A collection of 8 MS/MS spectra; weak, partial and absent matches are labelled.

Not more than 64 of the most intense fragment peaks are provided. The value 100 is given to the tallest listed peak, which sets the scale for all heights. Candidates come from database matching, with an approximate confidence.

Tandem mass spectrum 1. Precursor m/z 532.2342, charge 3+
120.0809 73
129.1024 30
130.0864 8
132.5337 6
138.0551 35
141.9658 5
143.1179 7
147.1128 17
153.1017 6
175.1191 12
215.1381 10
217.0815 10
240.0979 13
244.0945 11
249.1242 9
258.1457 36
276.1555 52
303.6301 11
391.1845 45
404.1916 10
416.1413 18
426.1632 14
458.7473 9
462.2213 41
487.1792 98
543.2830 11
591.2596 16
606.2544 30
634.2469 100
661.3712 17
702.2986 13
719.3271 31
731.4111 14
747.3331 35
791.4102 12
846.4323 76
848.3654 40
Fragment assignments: immonium F 120.0809, y(1)-H2O+ 129.1024, y(1)-NH3+ 130.0864, y(1)+ 147.1128, b(4)++ 244.0945, y(2)-H2O+ 258.1457, y(2)+ 276.1555, y(3)+ 391.1845, b(3)+ 416.1413, y(4)+ 462.2213, b(4)+ 487.1792, y(5)+ 591.2596, a(5)+ 606.2544, b(5)+ 634.2469, y(6)-NH3+ 702.2986, y(6)+ 719.3271, b(6)+ 747.3331, y(7)+ 848.3654
Candidates:
#1 HM[Oxidation]MAFIEQEAN[Deamidated]EK	tentative, 50%
#2 HMM[Oxidation]AFIEQEAN[Deamidated]EK	tentative, 45%

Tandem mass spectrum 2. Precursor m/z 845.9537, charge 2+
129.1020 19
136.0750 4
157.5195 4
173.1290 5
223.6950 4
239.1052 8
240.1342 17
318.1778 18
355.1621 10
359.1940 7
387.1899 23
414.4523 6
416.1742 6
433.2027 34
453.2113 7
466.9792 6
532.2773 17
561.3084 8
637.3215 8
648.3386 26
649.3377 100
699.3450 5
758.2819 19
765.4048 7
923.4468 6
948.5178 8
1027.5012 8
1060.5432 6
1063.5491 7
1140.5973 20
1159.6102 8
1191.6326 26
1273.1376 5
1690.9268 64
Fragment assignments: y(1)-H2O+ 129.1020, b(3)-H2O+ 240.1342, y(3)+ 318.1778, a(4)+ 359.1940, b(4)+ 387.1899, y(4)-NH3+ 416.1742, y(4)+ 433.2027, y(5)+ 532.2773, y(9)+ 948.5178, y(10)+ 1063.5491, y(11)+ 1191.6326
Candidates:
#1 GTVEIKDGFLVVN[Deamidated]GNK	fairly confident, 90%

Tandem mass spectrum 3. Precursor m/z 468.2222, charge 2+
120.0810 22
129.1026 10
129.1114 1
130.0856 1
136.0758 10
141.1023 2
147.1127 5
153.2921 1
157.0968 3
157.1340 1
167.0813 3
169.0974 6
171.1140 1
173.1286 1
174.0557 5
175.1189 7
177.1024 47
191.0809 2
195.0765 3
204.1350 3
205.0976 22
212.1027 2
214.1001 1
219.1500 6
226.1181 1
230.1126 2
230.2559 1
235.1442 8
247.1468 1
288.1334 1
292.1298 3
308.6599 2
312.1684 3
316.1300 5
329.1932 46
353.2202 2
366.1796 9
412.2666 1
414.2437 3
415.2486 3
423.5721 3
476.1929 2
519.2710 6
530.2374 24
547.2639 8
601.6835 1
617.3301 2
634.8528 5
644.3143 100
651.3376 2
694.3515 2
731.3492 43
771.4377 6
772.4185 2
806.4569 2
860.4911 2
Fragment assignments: immonium F 120.0810, y(1)+ 175.1189, a(2)+ 177.1024, b(2)+ 205.0976, PW[Dioxidation]-CO internal 288.1334, b(3)+ 292.1298, y(3)-NH3+ 312.1684, PW[Dioxidation] internal 316.1300, y(3)+ 329.1932, y(6)++ 366.1796, y(4)-NH3+ 530.2374, y(4)+ 547.2639, y(5)+ 644.3143, y(6)+ 731.3492
Candidates:
#1 GFSPW[Dioxidation]PGR	fairly confident, 90%

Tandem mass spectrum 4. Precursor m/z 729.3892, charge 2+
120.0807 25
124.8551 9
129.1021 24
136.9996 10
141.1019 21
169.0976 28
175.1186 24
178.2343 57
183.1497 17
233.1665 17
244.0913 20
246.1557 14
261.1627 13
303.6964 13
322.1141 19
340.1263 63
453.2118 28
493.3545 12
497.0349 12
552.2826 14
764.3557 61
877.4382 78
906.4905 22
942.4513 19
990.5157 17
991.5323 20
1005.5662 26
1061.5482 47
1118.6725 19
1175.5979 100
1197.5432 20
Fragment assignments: a(2)+ 141.1019, b(2)+ 169.0976, y(1)+ 175.1186, y(2)+ 246.1557, y(6)+ 764.3557, y(7)+ 877.4382, y(8)+ 990.5157, y(9)+ 1061.5482, y(10)+ 1175.5979
Candidates:
#1 APLNALLSYHMAR isolated at M+1	confident, 99%

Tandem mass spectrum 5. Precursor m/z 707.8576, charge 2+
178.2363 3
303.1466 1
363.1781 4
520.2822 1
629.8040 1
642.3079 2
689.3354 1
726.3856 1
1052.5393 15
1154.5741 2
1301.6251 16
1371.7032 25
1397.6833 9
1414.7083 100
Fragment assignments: b(2)+ 363.1781, b(9)++ 520.2822, b(11)++ 642.3079, b(6)+ 689.3354, y(6)+ 726.3856, y(10)+ 1052.5393, b(10)+ 1154.5741, precursor+ 1414.7083
Candidates:
#1 [Carbamyl]-YRPAASPPRDEL	doubtful, 35%

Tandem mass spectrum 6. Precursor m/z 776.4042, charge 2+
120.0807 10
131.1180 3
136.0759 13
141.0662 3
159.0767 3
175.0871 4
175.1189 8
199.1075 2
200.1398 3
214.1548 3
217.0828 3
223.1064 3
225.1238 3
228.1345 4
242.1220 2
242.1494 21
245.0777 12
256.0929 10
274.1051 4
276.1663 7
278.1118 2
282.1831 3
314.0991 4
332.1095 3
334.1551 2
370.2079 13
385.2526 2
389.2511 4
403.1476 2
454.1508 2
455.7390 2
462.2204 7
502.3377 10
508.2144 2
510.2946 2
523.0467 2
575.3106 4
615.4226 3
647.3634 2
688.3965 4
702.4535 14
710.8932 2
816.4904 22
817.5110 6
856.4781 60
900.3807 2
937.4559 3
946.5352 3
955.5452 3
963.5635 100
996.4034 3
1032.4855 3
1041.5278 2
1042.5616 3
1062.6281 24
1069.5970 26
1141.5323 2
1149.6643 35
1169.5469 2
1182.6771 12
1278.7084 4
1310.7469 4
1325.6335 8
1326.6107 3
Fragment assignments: immonium F 120.0807, b(2)-H2O+ 141.0662, b(2)+ 159.0767, y(1)+ 175.1189, TD internal 217.0828, DE internal 245.0777, b(3)-H2O+ 256.0929, b(3)+ 274.1051, y(2)+ 276.1663, DES-H2O internal 314.0991, DES internal 332.1095, y(3)+ 389.2511, b(4)+ 403.1476, y(4)+ 502.3377, y(5)+ 615.4226, y(6)+ 702.4535, y(7)+ 816.4904, y(8)-NH3+ 946.5352, y(8)+ 963.5635, y(9)+ 1062.6281, y(10)+ 1149.6643, y(11)+ 1278.7084
Candidates:
#1 GTDESVFNSILITR	confident, 99%

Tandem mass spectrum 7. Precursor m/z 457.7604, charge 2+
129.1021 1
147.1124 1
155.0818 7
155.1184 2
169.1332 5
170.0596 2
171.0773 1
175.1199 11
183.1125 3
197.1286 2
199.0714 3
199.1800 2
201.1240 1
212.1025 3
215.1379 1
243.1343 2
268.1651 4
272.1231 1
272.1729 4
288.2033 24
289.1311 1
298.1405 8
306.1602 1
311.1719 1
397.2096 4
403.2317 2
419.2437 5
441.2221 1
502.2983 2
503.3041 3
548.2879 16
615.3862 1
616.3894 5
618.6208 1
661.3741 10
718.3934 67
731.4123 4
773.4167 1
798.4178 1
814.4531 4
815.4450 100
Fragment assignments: PG internal 155.0818, a(2)+ 169.1332, y(1)+ 175.1199, b(2)+ 197.1286, LE-CO internal 215.1379, LE internal 243.1343, PGL internal 268.1651, y(2)-NH3+ 289.1311, y(2)+ 306.1602, PGLE internal 397.2096, y(3)+ 419.2437, y(4)+ 548.2879, y(5)+ 661.3741, y(6)+ 718.3934, y(7)-NH3+ 798.4178, y(7)+ 815.4450
Candidates:
#1 VPGLEIMR	confident, 99%

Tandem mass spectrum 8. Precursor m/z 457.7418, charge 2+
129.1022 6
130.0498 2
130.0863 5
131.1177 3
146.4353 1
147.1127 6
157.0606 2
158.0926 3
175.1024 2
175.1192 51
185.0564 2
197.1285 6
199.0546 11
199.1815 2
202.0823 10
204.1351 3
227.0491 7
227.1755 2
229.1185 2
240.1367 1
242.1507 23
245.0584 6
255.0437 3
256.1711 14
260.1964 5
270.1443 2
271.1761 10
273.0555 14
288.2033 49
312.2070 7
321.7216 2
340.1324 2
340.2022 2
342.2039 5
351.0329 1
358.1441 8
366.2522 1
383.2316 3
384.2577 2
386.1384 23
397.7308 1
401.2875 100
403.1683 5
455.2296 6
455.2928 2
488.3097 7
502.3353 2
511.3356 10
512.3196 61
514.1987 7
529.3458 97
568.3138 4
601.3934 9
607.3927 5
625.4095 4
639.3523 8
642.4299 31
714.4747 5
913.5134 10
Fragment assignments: y(1)-NH3+ 158.0926, y(1)+ 175.1192, LL-CO internal 199.1815, LL internal 227.1755, LQ internal 242.1507, a(2)+ 245.0584, b(2)-H2O+ 255.0437, y(2)-NH3+ 271.1761, b(2)+ 273.0555, y(2)+ 288.2033, y(5)++ 321.7216, a(3)+ 358.1441, y(3)-NH3+ 384.2577, b(3)+ 386.1384, y(3)+ 401.2875, y(4)-H2O+ 511.3356, y(4)-NH3+ 512.3196, b(4)+ 514.1987, y(4)+ 529.3458, y(5)-NH3+ 625.4095, y(5)+ 642.4299
Candidates:
#1 C[Pyro-carbamidomethyl]ELQLLR	leaning, 75%

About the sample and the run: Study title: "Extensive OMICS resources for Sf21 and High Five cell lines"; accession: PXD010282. The study covers Spodoptera frugiperda and Trichoplusia ni. Enzymatic digestion was performed using trypsin. Multiply charged fragments may be listed at their singly charged m/z, since the data were charge-deconvoluted.